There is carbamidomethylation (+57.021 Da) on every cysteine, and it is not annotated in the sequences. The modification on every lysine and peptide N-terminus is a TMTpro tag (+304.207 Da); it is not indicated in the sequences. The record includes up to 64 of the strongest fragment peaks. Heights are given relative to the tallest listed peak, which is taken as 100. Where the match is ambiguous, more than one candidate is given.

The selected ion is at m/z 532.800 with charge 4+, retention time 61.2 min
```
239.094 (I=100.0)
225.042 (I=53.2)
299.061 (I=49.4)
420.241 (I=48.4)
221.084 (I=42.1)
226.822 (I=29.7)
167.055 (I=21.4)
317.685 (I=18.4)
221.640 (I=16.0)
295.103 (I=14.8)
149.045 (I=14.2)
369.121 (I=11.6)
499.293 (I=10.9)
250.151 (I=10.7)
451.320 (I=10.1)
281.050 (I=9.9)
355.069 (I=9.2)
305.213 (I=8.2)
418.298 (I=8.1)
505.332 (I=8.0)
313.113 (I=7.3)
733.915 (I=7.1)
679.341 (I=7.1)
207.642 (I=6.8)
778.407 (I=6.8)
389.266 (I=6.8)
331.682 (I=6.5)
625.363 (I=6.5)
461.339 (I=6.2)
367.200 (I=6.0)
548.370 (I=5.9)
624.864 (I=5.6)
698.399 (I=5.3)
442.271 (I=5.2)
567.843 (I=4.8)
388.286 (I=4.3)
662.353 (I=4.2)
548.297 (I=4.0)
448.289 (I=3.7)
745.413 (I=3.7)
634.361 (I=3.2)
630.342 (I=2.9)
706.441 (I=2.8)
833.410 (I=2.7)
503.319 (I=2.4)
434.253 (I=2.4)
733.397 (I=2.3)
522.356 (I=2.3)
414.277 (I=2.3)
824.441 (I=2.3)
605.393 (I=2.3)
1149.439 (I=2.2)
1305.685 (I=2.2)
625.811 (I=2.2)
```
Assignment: HGYAFNELDLGKR
Estimated confidence: 99%
Theoretical neutral mass: 2127.1722 Da
Explained intensity: 18%
Cleavages seen: 8 of 12
Observed mass: 2127.171 Da
Residues whose order the peaks leave open: L8-D9, L10-R13
Identified fragments: y4²⁺ (389.27), y6²⁺ (503.32), y7²⁺ (567.84), y8²⁺ (624.86), y9²⁺ (698.40), y10²⁺ (733.92), b1 (442.27), b1²⁺ (221.64), b2 (499.29), b2²⁺ (250.15), b3 (662.35), b3²⁺ (331.68), b4 (733.40), b4²⁺ (367.20), a1 (414.28), a3 (634.36), intact tag (305.21), y8²⁺ isotope (625.36)

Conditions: The digestion used trypsin. The instrument was Orbitrap Fusion Lumos.